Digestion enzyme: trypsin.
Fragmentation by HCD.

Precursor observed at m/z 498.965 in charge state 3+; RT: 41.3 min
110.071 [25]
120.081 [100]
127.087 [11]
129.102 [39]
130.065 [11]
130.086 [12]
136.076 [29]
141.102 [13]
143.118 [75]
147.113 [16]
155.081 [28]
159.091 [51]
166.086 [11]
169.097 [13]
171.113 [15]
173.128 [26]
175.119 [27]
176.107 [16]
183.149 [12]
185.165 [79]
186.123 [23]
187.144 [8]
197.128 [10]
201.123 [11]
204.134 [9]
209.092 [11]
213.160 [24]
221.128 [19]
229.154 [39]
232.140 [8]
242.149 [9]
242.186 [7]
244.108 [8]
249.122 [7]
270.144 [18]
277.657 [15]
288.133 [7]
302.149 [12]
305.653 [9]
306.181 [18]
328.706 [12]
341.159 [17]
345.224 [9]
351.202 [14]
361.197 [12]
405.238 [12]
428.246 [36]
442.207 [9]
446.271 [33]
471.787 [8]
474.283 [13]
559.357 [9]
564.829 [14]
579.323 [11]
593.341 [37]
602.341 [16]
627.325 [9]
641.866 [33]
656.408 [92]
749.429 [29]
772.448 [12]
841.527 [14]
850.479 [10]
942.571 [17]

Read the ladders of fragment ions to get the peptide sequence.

The precursor ion (m/z 498.965, charge 3+) has a neutral mass of 1493.873 Da.

y-ion ladder, read starting at the C-terminus, from H2O plus a proton (19.018):
y1 175.119: +156.101 = R
y2 232.140: +57.021 = G
y3 345.224: +113.084 = L/I
y4 446.271: +101.047 = T
y5 559.357: +113.086 = L/I
y6 656.408: +97.051 = P
y7 841.527: +185.119 = K(+57.02)
y8 942.571: +101.044 = T
Gap between the last y ion and the whole peptide (MH+): 552.31 = a gap (residues unknown)

Reading, N- to C-terminus: [552.31 Da]TK(cam)PLTLGR (unresolved stretches are given as masses). L = Leu or Ile.

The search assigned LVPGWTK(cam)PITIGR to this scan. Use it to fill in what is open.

552.31: LVPGW, 552.306 by calculation
Whole peptide: calculated 1493.872 Da, measured 1493.873.

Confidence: very likely, 90%
Fragment annotation: 175.12 is y1, 232.14 is y2, 345.22 is y3, 446.27 is y4, 559.36 is y5, 656.41 is y6, 328.71 is y6²⁺, 841.53 is y7, 942.57 is y8, 471.79 is y8²⁺, 564.83 is y9²⁺, 593.34 is y10²⁺, 641.87 is y11²⁺, 428.25 is y11³⁺, 213.16 is b2, 185.17 is a2, 341.16 is PGW internal, 442.21 is PGWT internal, 627.33 is PGWTK(cam) internal, 159.09 is imm. W